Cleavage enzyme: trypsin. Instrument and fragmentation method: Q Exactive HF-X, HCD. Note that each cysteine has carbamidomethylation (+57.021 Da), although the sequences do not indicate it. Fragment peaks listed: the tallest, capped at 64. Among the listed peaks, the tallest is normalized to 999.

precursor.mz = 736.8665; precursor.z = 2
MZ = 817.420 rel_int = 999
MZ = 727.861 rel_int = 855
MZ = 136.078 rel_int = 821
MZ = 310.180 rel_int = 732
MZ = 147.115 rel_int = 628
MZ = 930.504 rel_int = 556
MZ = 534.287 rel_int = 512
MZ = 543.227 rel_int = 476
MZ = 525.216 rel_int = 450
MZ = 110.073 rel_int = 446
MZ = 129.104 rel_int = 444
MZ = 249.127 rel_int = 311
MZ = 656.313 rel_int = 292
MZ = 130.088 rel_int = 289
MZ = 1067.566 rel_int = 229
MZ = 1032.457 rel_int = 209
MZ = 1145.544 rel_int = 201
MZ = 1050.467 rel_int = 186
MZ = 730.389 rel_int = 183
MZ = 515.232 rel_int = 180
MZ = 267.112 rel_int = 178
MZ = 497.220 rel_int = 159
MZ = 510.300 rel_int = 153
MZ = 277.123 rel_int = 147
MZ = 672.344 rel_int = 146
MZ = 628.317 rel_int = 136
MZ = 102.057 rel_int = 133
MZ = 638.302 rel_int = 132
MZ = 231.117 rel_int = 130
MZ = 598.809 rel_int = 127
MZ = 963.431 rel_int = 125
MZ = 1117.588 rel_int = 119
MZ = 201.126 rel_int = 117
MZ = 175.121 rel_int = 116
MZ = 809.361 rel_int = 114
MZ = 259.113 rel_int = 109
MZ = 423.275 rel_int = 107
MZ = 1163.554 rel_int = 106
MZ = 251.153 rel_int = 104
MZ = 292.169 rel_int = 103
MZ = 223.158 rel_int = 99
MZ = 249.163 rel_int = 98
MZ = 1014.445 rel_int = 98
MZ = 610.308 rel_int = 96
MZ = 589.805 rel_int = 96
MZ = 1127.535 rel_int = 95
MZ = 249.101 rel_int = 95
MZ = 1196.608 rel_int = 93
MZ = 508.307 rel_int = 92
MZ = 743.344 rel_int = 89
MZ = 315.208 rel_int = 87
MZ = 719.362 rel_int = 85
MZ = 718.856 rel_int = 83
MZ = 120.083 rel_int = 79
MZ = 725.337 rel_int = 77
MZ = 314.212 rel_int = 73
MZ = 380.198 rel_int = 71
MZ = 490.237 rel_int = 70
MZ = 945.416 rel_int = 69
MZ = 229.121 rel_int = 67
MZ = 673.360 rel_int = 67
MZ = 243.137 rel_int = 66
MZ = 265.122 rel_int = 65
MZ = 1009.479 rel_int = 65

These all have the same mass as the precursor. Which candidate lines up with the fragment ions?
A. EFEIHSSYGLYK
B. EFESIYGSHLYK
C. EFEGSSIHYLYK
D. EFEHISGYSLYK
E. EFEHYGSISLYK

Chosen: D (EFEHISGYSLYK). Tally of matched b and y ions: 15 for A, 10 for B, 10 for C, 19 for D and 14 for E.

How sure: 99%
Peak identities: a1 (102.057) | immonium H (110.073) | immonium F (120.083) | y1-H2O (129.104) | y1-NH3 (130.088) | immonium Y (136.078) | y1 (147.115) | internal IS (201.126) | internal HI-CO (223.158) | internal EH-H2O (249.101) | a2 (249.127) | internal HI (251.153) | b2-H2O (259.113) | internal EH (267.112) | b2 (277.123) | y2-H2O (292.169) | y2 (310.180) | internal EHI (380.198) | y4 (510.300) | a4 (515.232) | b4-H2O (525.216) | y9++ (534.287) | b4 (543.227) | y10-H2O++ (589.805) | y10++ (598.809) | a5 (628.317) | b5-H2O (638.302) | b5 (656.313) | y11++ (672.344) | y5 (673.360) | b6-H2O (725.337) | precursor-H2O++ (727.861) | y6 (730.389) | b6 (743.344) | y7 (817.420) | y8 (930.504) | b8-H2O (945.416) | b8 (963.431) | b9-H2O (1032.457) | b9 (1050.467) | y9 (1067.566) | b10-H2O (1145.544) | b10 (1163.554) | y10 (1196.608)